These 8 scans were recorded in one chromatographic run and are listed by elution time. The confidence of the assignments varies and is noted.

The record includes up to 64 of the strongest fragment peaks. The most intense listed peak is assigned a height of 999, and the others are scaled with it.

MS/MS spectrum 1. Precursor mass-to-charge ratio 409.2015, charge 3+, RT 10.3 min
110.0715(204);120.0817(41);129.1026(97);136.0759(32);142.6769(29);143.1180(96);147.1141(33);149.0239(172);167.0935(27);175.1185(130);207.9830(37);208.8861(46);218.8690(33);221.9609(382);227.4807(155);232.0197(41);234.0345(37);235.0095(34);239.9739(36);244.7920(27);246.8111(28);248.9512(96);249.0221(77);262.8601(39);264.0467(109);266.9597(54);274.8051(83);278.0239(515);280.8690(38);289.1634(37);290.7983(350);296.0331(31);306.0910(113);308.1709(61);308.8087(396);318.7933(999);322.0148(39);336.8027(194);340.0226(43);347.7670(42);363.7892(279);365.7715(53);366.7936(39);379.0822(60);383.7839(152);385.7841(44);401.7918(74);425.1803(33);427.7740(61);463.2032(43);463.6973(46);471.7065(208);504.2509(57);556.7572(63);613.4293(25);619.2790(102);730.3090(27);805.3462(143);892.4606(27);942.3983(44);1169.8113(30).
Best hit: LGIHE(+57.02)DSQNR, 60%; else LGIH(+57.02)EDSQNR, 10%; else other, 30%
Peak identities for the leading candidate:
110.0715(204) "H immonium";120.0817(41) "unknown";129.1026(97) "unknown";136.0759(32) "unknown";142.6769(29) "unknown";143.1180(96) "a2";147.1141(33) "unknown";149.0239(172) "unknown";167.0935(27) "unknown";175.1185(130) "y1";207.9830(37) "unknown";208.8861(46) "unknown";218.8690(33) "unknown";221.9609(382) "unknown";227.4807(155) "unknown";232.0197(41) "unknown";234.0345(37) "unknown";235.0095(34) "unknown";239.9739(36) "unknown";244.7920(27) "unknown";246.8111(28) "unknown";248.9512(96) "unknown";249.0221(77) "unknown";262.8601(39) "unknown";264.0467(109) "unknown";266.9597(54) "unknown";274.8051(83) "unknown";278.0239(515) "unknown";280.8690(38) "unknown";289.1634(37) "y2";290.7983(350) "unknown";296.0331(31) "unknown";306.0910(113) "unknown";308.1709(61) "unknown";308.8087(396) "unknown";318.7933(999) "unknown";322.0148(39) "unknown";336.8027(194) "unknown";340.0226(43) "unknown";347.7670(42) "unknown";363.7892(279) "unknown";365.7715(53) "unknown";366.7936(39) "unknown";379.0822(60) "unknown";383.7839(152) "unknown";385.7841(44) "unknown";401.7918(74) "unknown";425.1803(33) "unknown";427.7740(61) "unknown";463.2032(43) "unknown";463.6973(46) "unknown";471.7065(208) "y7 2+";504.2509(57) "y4";556.7572(63) "y9 2+";613.4293(25) "unknown";619.2790(102) "y5";730.3090(27) "unknown";805.3462(143) "y6";892.4606(27) "unknown";942.3983(44) "y7";1169.8113(30) "unknown".

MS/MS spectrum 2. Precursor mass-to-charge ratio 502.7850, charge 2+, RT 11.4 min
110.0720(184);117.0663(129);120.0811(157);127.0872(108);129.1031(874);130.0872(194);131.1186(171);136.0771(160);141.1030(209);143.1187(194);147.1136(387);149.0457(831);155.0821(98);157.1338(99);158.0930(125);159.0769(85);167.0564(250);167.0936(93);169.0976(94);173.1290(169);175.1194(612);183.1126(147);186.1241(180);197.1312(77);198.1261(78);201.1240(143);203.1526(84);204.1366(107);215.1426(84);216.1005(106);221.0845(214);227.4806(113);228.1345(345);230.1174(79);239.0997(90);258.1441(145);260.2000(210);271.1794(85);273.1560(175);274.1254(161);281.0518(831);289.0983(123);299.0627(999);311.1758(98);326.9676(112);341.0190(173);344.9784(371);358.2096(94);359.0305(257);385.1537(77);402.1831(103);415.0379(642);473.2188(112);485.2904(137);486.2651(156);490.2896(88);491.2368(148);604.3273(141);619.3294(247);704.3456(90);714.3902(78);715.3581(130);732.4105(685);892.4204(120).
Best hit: (+57.02)-SKIETEIK, 55%; else SK(+57.02)IETEIK, 5%; else other, 40%
Peak identities for the leading candidate:
110.0720(184) "unknown";117.0663(129) "a1";120.0811(157) "unknown";127.0872(108) "unknown";129.1031(874) "y1-H2O";130.0872(194) "y1-NH3";131.1186(171) "unknown";136.0771(160) "unknown";141.1030(209) "unknown";143.1187(194) "unknown";147.1136(387) "y1";149.0457(831) "unknown";155.0821(98) "unknown";157.1338(99) "unknown";158.0930(125) "unknown";159.0769(85) "unknown";167.0564(250) "unknown";167.0936(93) "unknown";169.0976(94) "unknown";173.1290(169) "unknown";175.1194(612) "unknown";183.1126(147) "unknown";186.1241(180) "unknown";197.1312(77) "unknown";198.1261(78) "unknown";201.1240(143) "unknown";203.1526(84) "unknown";204.1366(107) "unknown";215.1426(84) "unknown";216.1005(106) "unknown";221.0845(214) "unknown";227.4806(113) "unknown";228.1345(345) "unknown";230.1174(79) "unknown";239.0997(90) "unknown";258.1441(145) "b4 2+";260.2000(210) "y2";271.1794(85) "unknown";273.1560(175) "b2";274.1254(161) "unknown";281.0518(831) "unknown";289.0983(123) "unknown";299.0627(999) "unknown";311.1758(98) "unknown";326.9676(112) "unknown";341.0190(173) "unknown";344.9784(371) "unknown";358.2096(94) "unknown";359.0305(257) "unknown";385.1537(77) "unknown";402.1831(103) "unknown";415.0379(642) "unknown";473.2188(112) "unknown";485.2904(137) "unknown";486.2651(156) "unknown";490.2896(88) "y4";491.2368(148) "unknown";604.3273(141) "unknown";619.3294(247) "y5";704.3456(90) "unknown";714.3902(78) "y6-H2O";715.3581(130) "unknown";732.4105(685) "y6";892.4204(120) "unknown".

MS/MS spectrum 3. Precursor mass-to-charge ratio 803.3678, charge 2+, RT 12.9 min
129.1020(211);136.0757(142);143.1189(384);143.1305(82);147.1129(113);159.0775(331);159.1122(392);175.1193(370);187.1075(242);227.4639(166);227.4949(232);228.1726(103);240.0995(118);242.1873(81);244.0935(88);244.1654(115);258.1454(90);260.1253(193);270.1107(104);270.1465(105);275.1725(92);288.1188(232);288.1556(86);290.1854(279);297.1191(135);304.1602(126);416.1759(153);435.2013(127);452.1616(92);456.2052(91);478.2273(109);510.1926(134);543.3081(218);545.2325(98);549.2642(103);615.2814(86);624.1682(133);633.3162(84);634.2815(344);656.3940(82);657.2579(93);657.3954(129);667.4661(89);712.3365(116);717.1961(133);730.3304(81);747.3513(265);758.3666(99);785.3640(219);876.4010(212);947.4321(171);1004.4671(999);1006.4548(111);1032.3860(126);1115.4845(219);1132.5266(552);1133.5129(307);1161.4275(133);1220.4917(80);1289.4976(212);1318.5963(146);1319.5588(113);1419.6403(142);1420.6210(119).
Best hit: SVTE(+57.02)QGAELSNEER, 90%
Modifications: carbamidomethylation on E4; Chemical formula: C63H104N20O29; Precursor error: -4.2 ppm; Species: Homo sapiens; Residues the ladder does not order: S1-V2, S10-E12
Peak identities:
129.1020(211) "unknown";136.0757(142) "unknown";143.1189(384) "unknown";143.1305(82) "unknown";147.1129(113) "unknown";159.0775(331) "unknown";159.1122(392) "a2";175.1193(370) "y1";187.1075(242) "b2";227.4639(166) "unknown";227.4949(232) "unknown";228.1726(103) "unknown";240.0995(118) "unknown";242.1873(81) "unknown";244.0935(88) "internal-NE";244.1654(115) "unknown";258.1454(90) "unknown";260.1253(193) "internal-TE(+57.02)-CO";270.1107(104) "internal-TE(+57.02)-H2O";270.1465(105) "b3-H2O";275.1725(92) "unknown";288.1188(232) "internal-TE(+57.02)";288.1556(86) "b3";290.1854(279) "unknown";297.1191(135) "unknown";304.1602(126) "y2";416.1759(153) "y3-NH3";435.2013(127) "unknown";452.1616(92) "unknown";456.2052(91) "b4-H2O";478.2273(109) "unknown";510.1926(134) "unknown";543.3081(218) "unknown";545.2325(98) "unknown";549.2642(103) "unknown";615.2814(86) "unknown";624.1682(133) "unknown";633.3162(84) "unknown";634.2815(344) "y5";656.3940(82) "unknown";657.2579(93) "unknown";657.3954(129) "unknown";667.4661(89) "unknown";712.3365(116) "b7-H2O";717.1961(133) "unknown";730.3304(81) "b7";747.3513(265) "y6";758.3666(99) "unknown";785.3640(219) "unknown";876.4010(212) "y7";947.4321(171) "y8";1004.4671(999) "y9";1006.4548(111) "unknown";1032.3860(126) "unknown";1115.4845(219) "y10-NH3";1132.5266(552) "y10";1133.5129(307) "unknown";1161.4275(133) "unknown";1220.4917(80) "unknown";1289.4976(212) "unknown";1318.5963(146) "y11";1319.5588(113) "unknown";1419.6403(142) "y12";1420.6210(119) "unknown".

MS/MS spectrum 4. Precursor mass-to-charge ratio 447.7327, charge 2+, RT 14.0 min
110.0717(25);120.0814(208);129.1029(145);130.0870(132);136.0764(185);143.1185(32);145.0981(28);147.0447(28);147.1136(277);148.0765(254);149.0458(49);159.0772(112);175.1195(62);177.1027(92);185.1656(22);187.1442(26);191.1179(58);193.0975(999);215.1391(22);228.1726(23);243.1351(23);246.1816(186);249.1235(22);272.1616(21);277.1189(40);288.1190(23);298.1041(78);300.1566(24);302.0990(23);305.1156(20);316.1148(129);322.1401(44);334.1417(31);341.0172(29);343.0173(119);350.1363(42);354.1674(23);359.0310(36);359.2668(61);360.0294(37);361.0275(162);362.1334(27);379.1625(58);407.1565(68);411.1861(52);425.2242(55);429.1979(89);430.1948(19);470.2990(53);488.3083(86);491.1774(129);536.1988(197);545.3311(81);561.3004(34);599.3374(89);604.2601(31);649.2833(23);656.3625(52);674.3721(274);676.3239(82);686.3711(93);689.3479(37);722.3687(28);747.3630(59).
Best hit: (+57.02)-EYDALVK, 30%; else other, 70%
Peak identities:
110.0717(25) "unknown";120.0814(208) "unknown";129.1029(145) "y1-H2O";130.0870(132) "y1-NH3";136.0764(185) "Y immonium";143.1185(32) "unknown";145.0981(28) "unknown";147.0447(28) "unknown";147.1136(277) "y1";148.0765(254) "unknown";149.0458(49) "unknown";159.0772(112) "a1";175.1195(62) "unknown";177.1027(92) "unknown";185.1656(22) "unknown";187.1442(26) "unknown";191.1179(58) "unknown";193.0975(999) "unknown";215.1391(22) "unknown";228.1726(23) "y2-H2O";243.1351(23) "unknown";246.1816(186) "y2";249.1235(22) "unknown";272.1616(21) "unknown";277.1189(40) "unknown";288.1190(23) "unknown";298.1041(78) "unknown";300.1566(24) "internal-DAL";302.0990(23) "unknown";305.1156(20) "unknown";316.1148(129) "unknown";322.1401(44) "a2";334.1417(31) "unknown";341.0172(29) "unknown";343.0173(119) "unknown";350.1363(42) "b2";354.1674(23) "unknown";359.0310(36) "unknown";359.2668(61) "y3";360.0294(37) "unknown";361.0275(162) "unknown";362.1334(27) "unknown";379.1625(58) "unknown";407.1565(68) "unknown";411.1861(52) "unknown";425.2242(55) "unknown";429.1979(89) "unknown";430.1948(19) "unknown";470.2990(53) "unknown";488.3083(86) "unknown";491.1774(129) "unknown";536.1988(197) "b4";545.3311(81) "y5";561.3004(34) "unknown";599.3374(89) "unknown";604.2601(31) "unknown";649.2833(23) "b5";656.3625(52) "unknown";674.3721(274) "unknown";676.3239(82) "unknown";686.3711(93) "unknown";689.3479(37) "unknown";722.3687(28) "unknown";747.3630(59) "unknown".

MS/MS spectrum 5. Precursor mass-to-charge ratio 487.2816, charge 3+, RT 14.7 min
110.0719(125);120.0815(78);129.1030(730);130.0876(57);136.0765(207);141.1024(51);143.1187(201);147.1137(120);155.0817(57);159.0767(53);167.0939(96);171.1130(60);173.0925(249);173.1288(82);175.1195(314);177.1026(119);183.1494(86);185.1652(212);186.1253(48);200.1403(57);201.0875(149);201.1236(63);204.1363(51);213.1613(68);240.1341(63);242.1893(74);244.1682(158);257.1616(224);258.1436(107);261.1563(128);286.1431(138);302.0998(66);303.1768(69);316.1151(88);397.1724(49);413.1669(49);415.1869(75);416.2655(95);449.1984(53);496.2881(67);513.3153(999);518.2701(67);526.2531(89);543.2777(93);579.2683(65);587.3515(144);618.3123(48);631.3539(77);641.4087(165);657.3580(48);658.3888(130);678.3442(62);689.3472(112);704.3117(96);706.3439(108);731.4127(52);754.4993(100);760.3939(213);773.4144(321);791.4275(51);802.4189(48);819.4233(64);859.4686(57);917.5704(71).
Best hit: KED(+57.02)LYLKPIQR, 70%; else other, 30%
Peak identities:
110.0719(125) "unknown";120.0815(78) "unknown";129.1030(730) "unknown";130.0876(57) "unknown";136.0765(207) "Y immonium";141.1024(51) "unknown";143.1187(201) "unknown";147.1137(120) "unknown";155.0817(57) "unknown";159.0767(53) "unknown";167.0939(96) "unknown";171.1130(60) "unknown";173.0925(249) "unknown";173.1288(82) "unknown";175.1195(314) "y1";177.1026(119) "unknown";183.1494(86) "unknown";185.1652(212) "unknown";186.1253(48) "unknown";200.1403(57) "unknown";201.0875(149) "unknown";201.1236(63) "unknown";204.1363(51) "unknown";213.1613(68) "unknown";240.1341(63) "b2-H2O";242.1893(74) "unknown";244.1682(158) "unknown";257.1616(224) "y4 2+";258.1436(107) "b2";261.1563(128) "unknown";286.1431(138) "unknown";302.0998(66) "unknown";303.1768(69) "y2";316.1151(88) "unknown";397.1724(49) "unknown";413.1669(49) "b3-NH3";415.1869(75) "unknown";416.2655(95) "y3";449.1984(53) "unknown";496.2881(67) "y4-NH3";513.3153(999) "y4";518.2701(67) "unknown";526.2531(89) "b4-NH3";543.2777(93) "b4";579.2683(65) "unknown";587.3515(144) "unknown";618.3123(48) "unknown";631.3539(77) "unknown";641.4087(165) "y5";657.3580(48) "y10-H2O 2+";658.3888(130) "unknown";678.3442(62) "a5";689.3472(112) "unknown";704.3117(96) "unknown";706.3439(108) "b5";731.4127(52) "unknown";754.4993(100) "y6";760.3939(213) "unknown";773.4144(321) "unknown";791.4275(51) "a6";802.4189(48) "unknown";819.4233(64) "b6";859.4686(57) "unknown";917.5704(71) "y7".

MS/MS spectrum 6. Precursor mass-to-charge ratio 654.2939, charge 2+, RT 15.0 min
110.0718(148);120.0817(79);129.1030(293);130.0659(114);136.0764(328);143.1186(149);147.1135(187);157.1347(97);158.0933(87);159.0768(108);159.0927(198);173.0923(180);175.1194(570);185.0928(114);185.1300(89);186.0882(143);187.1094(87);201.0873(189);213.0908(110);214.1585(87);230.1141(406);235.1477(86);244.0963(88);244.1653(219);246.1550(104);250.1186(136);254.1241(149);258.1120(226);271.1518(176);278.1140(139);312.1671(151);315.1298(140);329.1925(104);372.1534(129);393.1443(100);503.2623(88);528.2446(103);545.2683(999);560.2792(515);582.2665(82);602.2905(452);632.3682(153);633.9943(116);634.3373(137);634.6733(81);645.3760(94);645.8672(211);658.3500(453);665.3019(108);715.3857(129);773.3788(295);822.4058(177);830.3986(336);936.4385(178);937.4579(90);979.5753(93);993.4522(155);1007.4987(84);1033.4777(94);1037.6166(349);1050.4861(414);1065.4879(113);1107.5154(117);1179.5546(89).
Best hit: (+57.02)-AENYDIPSADR, 40%; else AE(+57.02)NYDIPSADR, 25%; else AENYD(+57.02)IPSADR, 5%; else other, 30%
Peak identities for the leading candidate:
110.0718(148) "unknown";120.0817(79) "unknown";129.1030(293) "unknown";130.0659(114) "unknown";136.0764(328) "Y immonium";143.1186(149) "unknown";147.1135(187) "unknown";157.1347(97) "unknown";158.0933(87) "y1-NH3";159.0768(108) "unknown";159.0927(198) "unknown";173.0923(180) "unknown";175.1194(570) "y1";185.0928(114) "unknown";185.1300(89) "unknown";186.0882(143) "unknown";187.1094(87) "unknown";201.0873(189) "unknown";213.0908(110) "unknown";214.1585(87) "unknown";230.1141(406) "a2";235.1477(86) "unknown";244.0963(88) "unknown";244.1653(219) "unknown";246.1550(104) "unknown";250.1186(136) "unknown";254.1241(149) "unknown";258.1120(226) "b2";271.1518(176) "unknown";278.1140(139) "unknown";312.1671(151) "unknown";315.1298(140) "unknown";329.1925(104) "unknown";372.1534(129) "b3";393.1443(100) "unknown";503.2623(88) "unknown";528.2446(103) "y5-NH3";545.2683(999) "y5";560.2792(515) "unknown";582.2665(82) "unknown";602.2905(452) "unknown";632.3682(153) "unknown";633.9943(116) "unknown";634.3373(137) "unknown";634.6733(81) "unknown";645.3760(94) "unknown";645.8672(211) "unknown";658.3500(453) "y6";665.3019(108) "unknown";715.3857(129) "unknown";773.3788(295) "y7";822.4058(177) "unknown";830.3986(336) "unknown";936.4385(178) "y8";937.4579(90) "unknown";979.5753(93) "unknown";993.4522(155) "unknown";1007.4987(84) "unknown";1033.4777(94) "y9-NH3";1037.6166(349) "unknown";1050.4861(414) "y9";1065.4879(113) "unknown";1107.5154(117) "unknown";1179.5546(89) "unknown".

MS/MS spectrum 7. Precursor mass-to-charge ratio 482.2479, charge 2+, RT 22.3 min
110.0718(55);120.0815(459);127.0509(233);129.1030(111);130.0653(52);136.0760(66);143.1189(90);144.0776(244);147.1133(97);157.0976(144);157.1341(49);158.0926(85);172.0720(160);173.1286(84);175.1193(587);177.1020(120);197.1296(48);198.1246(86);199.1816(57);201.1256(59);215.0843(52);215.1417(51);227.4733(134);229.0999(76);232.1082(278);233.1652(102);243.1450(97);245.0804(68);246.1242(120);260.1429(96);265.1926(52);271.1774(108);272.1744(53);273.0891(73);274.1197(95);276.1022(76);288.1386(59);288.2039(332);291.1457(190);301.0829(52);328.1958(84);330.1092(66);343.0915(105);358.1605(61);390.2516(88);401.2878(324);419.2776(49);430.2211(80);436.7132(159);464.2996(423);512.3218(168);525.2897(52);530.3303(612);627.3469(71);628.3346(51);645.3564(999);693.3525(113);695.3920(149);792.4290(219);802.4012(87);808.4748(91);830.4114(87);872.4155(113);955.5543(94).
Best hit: (+57.02)-NFDEILR, 90%
Modifications: carbamidomethylation on the N-terminus; Chemical formula: C42H66N12O14; Precursor error: -0.9 ppm; Species: Homo sapiens; Residues the ladder does not order: none
Peak identities:
110.0718(55) "unknown";120.0815(459) "F immonium";127.0509(233) "unknown";129.1030(111) "unknown";130.0653(52) "unknown";136.0760(66) "unknown";143.1189(90) "unknown";144.0776(244) "a1";147.1133(97) "unknown";157.0976(144) "unknown";157.1341(49) "unknown";158.0926(85) "y1-NH3";172.0720(160) "b1";173.1286(84) "unknown";175.1193(587) "y1";177.1020(120) "unknown";197.1296(48) "unknown";198.1246(86) "unknown";199.1816(57) "unknown";201.1256(59) "unknown";215.0843(52) "unknown";215.1417(51) "unknown";227.4733(134) "unknown";229.0999(76) "unknown";232.1082(278) "unknown";233.1652(102) "unknown";243.1450(97) "unknown";245.0804(68) "unknown";246.1242(120) "unknown";260.1429(96) "unknown";265.1926(52) "unknown";271.1774(108) "y2-NH3";272.1744(53) "unknown";273.0891(73) "unknown";274.1197(95) "unknown";276.1022(76) "unknown";288.1386(59) "unknown";288.2039(332) "y2";291.1457(190) "a2";301.0829(52) "unknown";328.1958(84) "unknown";330.1092(66) "unknown";343.0915(105) "unknown";358.1605(61) "internal-DEI";390.2516(88) "unknown";401.2878(324) "y3";419.2776(49) "unknown";430.2211(80) "unknown";436.7132(159) "unknown";464.2996(423) "unknown";512.3218(168) "y4-H2O";525.2897(52) "unknown";530.3303(612) "y4";627.3469(71) "y5-H2O";628.3346(51) "y5-NH3";645.3564(999) "y5";693.3525(113) "unknown";695.3920(149) "unknown";792.4290(219) "y6";802.4012(87) "unknown";808.4748(91) "unknown";830.4114(87) "unknown";872.4155(113) "unknown";955.5543(94) "unknown".

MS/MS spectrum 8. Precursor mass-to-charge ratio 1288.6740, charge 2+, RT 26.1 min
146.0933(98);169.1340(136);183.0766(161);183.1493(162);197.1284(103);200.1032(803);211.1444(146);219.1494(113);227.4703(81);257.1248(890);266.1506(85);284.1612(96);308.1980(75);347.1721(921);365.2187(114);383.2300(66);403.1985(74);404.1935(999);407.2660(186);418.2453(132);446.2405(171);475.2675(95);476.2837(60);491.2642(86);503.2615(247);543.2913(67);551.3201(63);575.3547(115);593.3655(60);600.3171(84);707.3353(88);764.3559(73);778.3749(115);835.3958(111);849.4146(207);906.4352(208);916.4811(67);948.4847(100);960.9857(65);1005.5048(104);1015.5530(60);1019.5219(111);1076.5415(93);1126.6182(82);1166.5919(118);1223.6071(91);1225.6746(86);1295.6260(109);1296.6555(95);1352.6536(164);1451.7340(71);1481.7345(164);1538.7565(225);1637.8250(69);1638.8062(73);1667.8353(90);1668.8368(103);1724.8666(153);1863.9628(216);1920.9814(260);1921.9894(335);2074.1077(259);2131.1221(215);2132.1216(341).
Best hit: AQFVPLPVSVSVEFAVAATD(+57.02)C(+57.02)IAK, 35%; else AQFVPLPVSVSVE(+57.02)FAVAATDC(+57.02)IAK, 35%; else other, 30%
Peak identities for the leading candidate:
146.0933(98) "unknown";169.1340(136) "unknown";183.0766(161) "b2-NH3";183.1493(162) "unknown";197.1284(103) "unknown";200.1032(803) "b2";211.1444(146) "unknown";219.1494(113) "unknown";227.4703(81) "unknown";257.1248(890) "unknown";266.1506(85) "internal-PVS-H2O";284.1612(96) "internal-PVS";308.1980(75) "internal-PLP";347.1721(921) "b3";365.2187(114) "unknown";383.2300(66) "internal-PVSV";403.1985(74) "unknown";404.1935(999) "unknown";407.2660(186) "internal-VPLP";418.2453(132) "a4";446.2405(171) "b4";475.2675(95) "unknown";476.2837(60) "unknown";491.2642(86) "y4";503.2615(247) "unknown";543.2913(67) "b5";551.3201(63) "unknown";575.3547(115) "unknown";593.3655(60) "internal-PLPVSV";600.3171(84) "unknown";707.3353(88) "unknown";764.3559(73) "y6";778.3749(115) "unknown";835.3958(111) "y7";849.4146(207) "unknown";906.4352(208) "y8";916.4811(67) "unknown";948.4847(100) "unknown";960.9857(65) "y18 2+";1005.5048(104) "y9";1015.5530(60) "unknown";1019.5219(111) "unknown";1076.5415(93) "y10";1126.6182(82) "unknown";1166.5919(118) "unknown";1223.6071(91) "y11";1225.6746(86) "unknown";1295.6260(109) "unknown";1296.6555(95) "unknown";1352.6536(164) "y12";1451.7340(71) "y13";1481.7345(164) "unknown";1538.7565(225) "y14";1637.8250(69) "y15";1638.8062(73) "unknown";1667.8353(90) "unknown";1668.8368(103) "unknown";1724.8666(153) "y16";1863.9628(216) "unknown";1920.9814(260) "y18";1921.9894(335) "y18 iso1";2074.1077(259) "unknown";2131.1221(215) "y20";2132.1216(341) "y20 iso1".

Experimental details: Derived from Homo sapiens. The study asks how loss of the VHL E3 ligase drives clear cell renal cell carcinoma, and proposes that VHL binds the m6A demethylase FTO and acts as an adaptor for CK2 phosphorylation of FTO. Two proteomics runs are deposited, likely from interaction or phosphorylation analysis of cultured cells. Proteins were subjected to digestion with trypsin. Tandem mass spectra were obtained on Q Exactive HF by means of HCD fragmentation.